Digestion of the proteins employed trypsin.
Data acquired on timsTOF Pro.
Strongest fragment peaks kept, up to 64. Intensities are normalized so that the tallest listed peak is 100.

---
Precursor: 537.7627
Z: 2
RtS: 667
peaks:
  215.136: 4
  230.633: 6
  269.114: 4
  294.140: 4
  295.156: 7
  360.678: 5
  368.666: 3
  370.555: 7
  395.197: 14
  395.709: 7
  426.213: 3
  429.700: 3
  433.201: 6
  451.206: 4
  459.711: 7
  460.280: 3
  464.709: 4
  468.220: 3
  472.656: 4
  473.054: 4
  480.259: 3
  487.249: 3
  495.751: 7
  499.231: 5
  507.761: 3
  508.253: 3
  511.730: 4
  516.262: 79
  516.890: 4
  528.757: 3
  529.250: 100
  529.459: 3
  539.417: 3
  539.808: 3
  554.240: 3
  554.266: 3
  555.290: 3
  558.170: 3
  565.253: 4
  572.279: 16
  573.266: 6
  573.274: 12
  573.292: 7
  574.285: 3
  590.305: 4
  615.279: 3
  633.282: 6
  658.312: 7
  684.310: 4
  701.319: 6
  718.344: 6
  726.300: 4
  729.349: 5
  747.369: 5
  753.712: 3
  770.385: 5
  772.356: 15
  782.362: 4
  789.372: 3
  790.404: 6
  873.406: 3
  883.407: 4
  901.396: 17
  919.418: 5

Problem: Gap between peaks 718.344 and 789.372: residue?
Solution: With a residue mass of 71.037, alanine (A) matches the gap of 71.028.

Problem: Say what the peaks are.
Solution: 529.250 parent-NH3(2+); 901.396 y7-NH3; 572.279 y4-NH3; 772.356 y6-NH3; 395.197 y6(2+); 459.711 y7(2+); 295.156 y4(2+); 701.319 y5-NH3; 718.344 y5; 451.206 y7-NH3(2+); 528.757 parent-H2O(2+); 789.372 y6

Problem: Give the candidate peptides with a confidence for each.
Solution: [+43.0058]-LEAEERER
Assignment confidence: probable
Competing matches: none found

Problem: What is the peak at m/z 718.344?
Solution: mz=718.344; ion=y5; description=the last 5 residues (EERER), charge 1+

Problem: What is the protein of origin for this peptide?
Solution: Caldesmon 1 (CALD1, A0AC11AMB6), residues 265 to 272.

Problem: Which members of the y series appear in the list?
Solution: y4, y5, y6 and y7.

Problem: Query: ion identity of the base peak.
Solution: Assignment for m/z 529.250: parent-NH3(2+), i.e. the whole peptide after loss of ammonia.